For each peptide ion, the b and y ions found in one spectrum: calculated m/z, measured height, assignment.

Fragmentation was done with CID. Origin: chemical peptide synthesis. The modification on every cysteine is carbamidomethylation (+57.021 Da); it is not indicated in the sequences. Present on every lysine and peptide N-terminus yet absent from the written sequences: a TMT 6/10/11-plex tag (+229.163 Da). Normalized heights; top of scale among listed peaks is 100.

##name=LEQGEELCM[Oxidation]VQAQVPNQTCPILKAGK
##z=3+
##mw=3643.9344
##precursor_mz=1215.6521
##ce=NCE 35
m/z	RelativeIntensity	label
376.276	3	y1
433.297	3	y2
472.297	3	b2
487.842	4	y5^2
504.334	4	y3
592.910	4	y7^2
600.355	3	b3
672.926	3	y8^2
723.449	3	y9^2
786.419	8	b5
787.479	4	y10^2
861.592	6	y4
893.026	100	y12^2
915.462	13	b6
942.561	16	y13^2
974.676	4	y5
1006.590	6	y14^2
1028.546	15	b7
1042.109	8	y15^2
1106.138	9	y16^2
1155.672	5	y17^2
1184.813	20	y7
1188.577	29	b8
1229.190	1	y18^2
1309.205	5	y19^2
1335.612	6	b9
1344.844	5	y8
1365.747	6	y20^2
1434.681	13	b10
1445.891	8	y9
1523.300	4	y23^2
1562.739	11	b11
1571.311	5	b23^2
1587.330	4	y24^2
1606.830	5	b24^2
1633.776	6	b12
1635.340	6	b25^2
1651.851	3	y25^2
1687.993	3	y11
1761.835	8	b13
1785.046	56	y12
1860.903	33	b14
1884.114	4	y13
//

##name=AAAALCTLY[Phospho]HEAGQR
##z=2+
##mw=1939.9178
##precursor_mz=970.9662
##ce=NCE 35
m/z	RelativeIntensity	label
301.207	11	b1
303.178	3	y2
360.199	11	y3
372.244	21	b2
431.236	18	y4
443.282	28	b3
470.687	7	y7^2
514.319	41	b4
527.229	5	y8^2
560.279	54	y5
627.403	39	b5
657.768	10	y10^2
691.331	7	b10^2
697.338	30	y6
714.310	8	y11^2
749.829	5	y12^2
755.852	12	b11^2
785.348	5	y13^2
787.433	25	b6
791.370	14	b12^2
819.881	11	b13^2
820.866	13	y14^2
883.910	23	b14^2
888.481	24	b7
940.367	100	y7
1001.565	12	b8
1053.451	11	y8
1154.499	24	y9
1244.595	18	b9
1314.530	20	y10
1381.654	28	b10
1427.614	18	y11
1498.651	17	y12
1510.696	18	b11
1569.688	10	y13
1581.733	8	b12
1638.755	4	b13
1640.725	10	y14
1766.813	10	b14
//

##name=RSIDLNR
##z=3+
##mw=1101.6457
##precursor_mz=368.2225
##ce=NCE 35
m/z	RelativeIntensity	label
175.119	5	y1
193.639	5	b1^2
201.627	1	y3^2
237.155	5	b2^2
259.140	1	y4^2
289.162	5	y2
293.697	3	b3^2
315.682	2	y5^2
351.211	100	b4^2
386.271	3	b1
402.246	25	y3
407.753	7	b5^2
464.774	22	b6^2
473.303	5	b2
517.273	11	y4
630.357	2	y5
//

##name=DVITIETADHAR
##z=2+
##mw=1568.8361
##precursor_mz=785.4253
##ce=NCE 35
m/z	RelativeIntensity	label
246.156	1	y2
345.197	34	b1
383.215	89	y3
444.266	32	b2
498.242	4	y4
557.350	33	b3
569.279	5	y5
613.330	3	y11^2
658.397	25	b4
662.851	13	b10^2
670.327	32	y6
698.370	16	b11^2
799.369	14	y7
900.524	32	b6
912.453	19	y8
1001.572	8	b7
1013.501	44	y9
1072.609	6	b8
1126.585	26	y10
1187.636	100	b9
1225.654	18	y11
1324.695	4	b10
1395.732	9	b11
//

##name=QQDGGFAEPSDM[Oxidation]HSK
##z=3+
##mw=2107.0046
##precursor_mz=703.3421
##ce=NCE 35
m/z	RelativeIntensity	label
300.687	10	y3^2
358.229	5	b1
374.205	15	y4^2
376.276	20	y1
463.308	46	y2
475.234	3	y6^2
486.287	4	b2
523.761	77	y7^2
588.282	16	y8^2
600.367	24	y3
601.314	38	b3
623.799	5	y9^2
658.336	4	b4
715.357	18	b5
725.845	1	y11^2
747.402	6	y4
754.356	21	y12^2
811.870	2	y13^2
823.359	21	b13^2
862.429	25	y5
866.875	10	b14^2
875.899	3	y14^2
933.463	23	b7
949.461	5	y6
1046.514	19	y7
1062.505	100	b8
1175.556	3	y8
1246.594	3	y9
1361.617	12	b11
1508.652	2	b12
//

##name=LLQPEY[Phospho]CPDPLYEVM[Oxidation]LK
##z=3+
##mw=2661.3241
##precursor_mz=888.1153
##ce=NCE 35
m/z	RelativeIntensity	label
318.701	1	y3^2
343.254	10	b1
368.235	8	y4^2
376.276	70	y1
432.757	6	y5^2
456.338	12	b2
489.360	43	y2
514.288	13	y6^2
570.830	6	y7^2
584.397	49	b3
619.357	78	y8^2
636.395	65	y3
676.870	6	y9^2
725.397	45	y10^2
735.464	44	y4
805.412	32	y11^2
810.492	26	b5
864.506	100	y5
926.927	8	y12^2
991.448	2	y13^2
1027.570	27	y6
1039.974	10	y14^2
1053.522	45	b6
1104.004	6	y15^2
1140.654	2	y7
1160.546	5	y16^2
1213.553	52	b7
1237.706	12	y8
1310.605	3	b8
1352.733	2	y9
1425.632	56	b9
1449.786	2	y10
1522.685	1	b10
1635.769	12	b11
1798.832	6	b12
1927.875	1	b13
//

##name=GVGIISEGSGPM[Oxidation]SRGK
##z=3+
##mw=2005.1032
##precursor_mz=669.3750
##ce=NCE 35
m/z	RelativeIntensity	label
556.366	100	b4
561.300	50	y9^2
810.932	50	y14^2
885.524	100	b7
//